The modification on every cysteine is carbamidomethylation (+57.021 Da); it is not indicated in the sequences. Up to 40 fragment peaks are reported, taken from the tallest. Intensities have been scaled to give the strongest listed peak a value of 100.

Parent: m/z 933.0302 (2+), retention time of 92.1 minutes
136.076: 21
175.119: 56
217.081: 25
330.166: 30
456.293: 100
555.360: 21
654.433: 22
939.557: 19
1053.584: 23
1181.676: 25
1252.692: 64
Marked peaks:
175.119  y1
217.081  b2
330.166  b3
456.293  y4
555.360  y5
654.433  y6
939.557  y9
1053.584  y10
1181.676  y11
1252.692  y12
Candidate: SELVALAQNGDLVVPLAR - almost certain
Formula: C82H141N23O26; Calculated monoisotopic mass: 1864.0418 Da; Precursor error: +2.2 ppm; Explained intensity: 95%; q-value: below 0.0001; Neutral mass: 1864.046 Da; Residues whose order the peaks leave open: S1-E2, V4-L6, G10-L12, P15-A17

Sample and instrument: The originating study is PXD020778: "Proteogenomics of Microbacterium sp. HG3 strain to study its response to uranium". Sample from Microbacterium sp. Experimental condition: strain: HG3. Proteolysis was carried out with trypsin. The instrument in this experiment was Q Exactive HF.